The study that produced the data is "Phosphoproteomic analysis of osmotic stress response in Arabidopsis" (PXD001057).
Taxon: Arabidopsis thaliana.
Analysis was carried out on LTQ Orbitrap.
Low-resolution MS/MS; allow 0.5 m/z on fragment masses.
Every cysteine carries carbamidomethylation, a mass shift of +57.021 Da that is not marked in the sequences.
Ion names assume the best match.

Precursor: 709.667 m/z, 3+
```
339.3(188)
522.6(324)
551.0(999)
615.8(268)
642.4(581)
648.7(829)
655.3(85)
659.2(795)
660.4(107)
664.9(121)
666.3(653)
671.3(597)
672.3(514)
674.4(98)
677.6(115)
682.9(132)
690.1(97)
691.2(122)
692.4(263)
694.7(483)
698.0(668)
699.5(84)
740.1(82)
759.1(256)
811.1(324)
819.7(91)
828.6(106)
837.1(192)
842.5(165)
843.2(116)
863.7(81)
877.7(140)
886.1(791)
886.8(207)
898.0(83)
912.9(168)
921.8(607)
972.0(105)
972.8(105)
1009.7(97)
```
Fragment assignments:
522.6	y9 2+
551.0	y10 2+
615.8	y11 2+ or y18-H3PO4 3+
642.4	b7-H3PO4 or y18-H2O 3+
648.7	y18 3+
659.2	y12 2+
694.7	y13 2+
740.1	b7
759.1	y14 2+
811.1	b8
837.1	y16-H3PO4 2+
842.5	y15 2+
886.1	y16 2+
921.8	y17 2+
972.0	y18 2+
Sequences that fit: {"(ac)-AATASS(ph)EASEGPVM(ox)GLINKR": "65%", "(ac)-AATAS(ph)SEASEGPVM(ox)GLINKR": "30%"}